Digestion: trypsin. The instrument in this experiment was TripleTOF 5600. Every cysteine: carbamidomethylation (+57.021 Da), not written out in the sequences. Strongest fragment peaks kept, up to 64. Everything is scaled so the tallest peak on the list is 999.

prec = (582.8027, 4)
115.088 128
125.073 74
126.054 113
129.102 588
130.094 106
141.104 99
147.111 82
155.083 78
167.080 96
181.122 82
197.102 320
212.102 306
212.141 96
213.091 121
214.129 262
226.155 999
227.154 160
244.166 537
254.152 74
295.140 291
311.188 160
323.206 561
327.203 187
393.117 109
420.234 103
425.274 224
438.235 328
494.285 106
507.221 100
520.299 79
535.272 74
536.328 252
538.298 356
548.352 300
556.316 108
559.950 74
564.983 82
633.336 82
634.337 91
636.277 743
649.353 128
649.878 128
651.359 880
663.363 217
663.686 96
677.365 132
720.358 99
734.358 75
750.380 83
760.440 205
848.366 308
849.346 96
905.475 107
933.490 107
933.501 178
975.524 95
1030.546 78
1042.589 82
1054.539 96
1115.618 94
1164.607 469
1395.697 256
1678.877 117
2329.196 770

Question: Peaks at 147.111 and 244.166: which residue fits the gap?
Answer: The spacing of 97.055 matches proline (P), whose residue mass is 97.053.

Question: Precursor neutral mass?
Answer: 2327.182 Da, found by subtracting 1.00728 from the m/z and multiplying the difference by 4.

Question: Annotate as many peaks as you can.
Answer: 129.102: y1-18, 147.111: y1, 197.102: b2-17, 213.091: y3^2+, 214.129: b2, 226.155: y2-18, 244.166: y2, 311.188: b3, 323.206: internal-PPK, 327.203: y3-98, 393.117: internal-PNT[Phospho], 438.235: internal-PPKD, 494.285: b14^3+, 536.328: b5, 538.298: y5-98, 548.352: internal-PPKPK, 559.950: y15^3+, 564.983: b16^3+, 633.336: b6-18, 634.337: b6-17, 636.277: y5, 651.359: b6, 750.380: y7-98, 848.366: y7, 933.490: b9, 975.524: y9-98, 1030.546: b10, 1395.697: y12

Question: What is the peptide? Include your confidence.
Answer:
#1 GRPPKDPNAPPKPKPDPNT[Phospho]PK - 99%

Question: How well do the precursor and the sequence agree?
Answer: Using the theoretical m/z of 582.8020, one obtains an error of +1.3 ppm.

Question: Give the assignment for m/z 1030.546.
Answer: The peak at m/z 1030.546 is b10: the first 10 residues (GRPPKDPNAP), charge 1+.